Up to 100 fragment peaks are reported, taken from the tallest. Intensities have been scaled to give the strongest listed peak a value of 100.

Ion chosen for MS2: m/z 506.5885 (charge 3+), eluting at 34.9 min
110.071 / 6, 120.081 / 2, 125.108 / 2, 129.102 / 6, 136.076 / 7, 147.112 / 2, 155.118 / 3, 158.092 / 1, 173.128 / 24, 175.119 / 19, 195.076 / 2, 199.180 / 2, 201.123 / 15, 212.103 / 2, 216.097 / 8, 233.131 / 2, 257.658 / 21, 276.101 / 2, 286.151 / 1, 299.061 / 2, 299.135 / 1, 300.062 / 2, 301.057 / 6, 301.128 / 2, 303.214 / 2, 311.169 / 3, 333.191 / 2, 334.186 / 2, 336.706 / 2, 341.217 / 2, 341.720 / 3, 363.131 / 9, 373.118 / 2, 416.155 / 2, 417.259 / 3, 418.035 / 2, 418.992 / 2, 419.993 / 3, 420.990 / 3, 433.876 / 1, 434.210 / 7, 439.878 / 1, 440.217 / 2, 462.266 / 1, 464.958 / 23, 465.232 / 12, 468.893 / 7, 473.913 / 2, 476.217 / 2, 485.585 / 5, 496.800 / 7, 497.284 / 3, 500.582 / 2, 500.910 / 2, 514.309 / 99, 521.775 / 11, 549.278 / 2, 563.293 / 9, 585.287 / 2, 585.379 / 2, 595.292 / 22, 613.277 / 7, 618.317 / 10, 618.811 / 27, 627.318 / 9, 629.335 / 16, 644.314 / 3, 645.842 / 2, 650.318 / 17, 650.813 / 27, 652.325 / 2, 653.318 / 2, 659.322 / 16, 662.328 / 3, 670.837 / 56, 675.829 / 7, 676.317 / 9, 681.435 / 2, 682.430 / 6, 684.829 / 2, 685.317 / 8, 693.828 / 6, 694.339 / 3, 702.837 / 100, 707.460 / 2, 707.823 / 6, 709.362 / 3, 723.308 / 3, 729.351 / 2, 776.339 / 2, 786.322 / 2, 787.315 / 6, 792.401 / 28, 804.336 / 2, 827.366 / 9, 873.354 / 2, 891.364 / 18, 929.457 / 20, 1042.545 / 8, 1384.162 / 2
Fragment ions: 175.119 y1, 303.214 y2, 417.259 y3, 514.309 y4, 257.658 y4^2+, 629.335 y5, 792.401 y6, 929.457 y7, 465.232 y7^2+, 1042.545 y8, 521.775 y8^2+, 595.292 y9^2+, 659.322 y10^2+, 702.837 y11^2+, 468.893 y11^3+, 201.123 b2, 476.217 b4, 158.092 y1-17, 497.284 y4-17, 563.293 y9-64^2+, 627.318 y10-64^2+, 650.318 y10-18^2+, 650.813 y10-17^2+, 670.837 y11-64^2+, 693.828 y11-18^2+, 311.169 b3-18, 173.128 a2, 500.582 precursor-18^3+, 500.910 precursor-17^3+, 212.103 int. PN, 216.097 int. SQ, 276.101 int. QM(ox), 301.128 int. HY, 363.131 int. SQM(ox), 416.155 int. HYD, 110.071 immonium H, 136.076 immonium Y
Peptide candidates:
1. LSQM(ox)LHYDPNKR | 99%
Modified residues: oxidation on M4
Formula: C65H104N20O20S
Precursor mass error: -1.3 ppm
Share of listed intensity explained: 70%
Taxon: Homo sapiens
Precursor neutral mass: 1516.744 Da

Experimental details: Species of origin: Homo sapiens. Frag. method: HCD.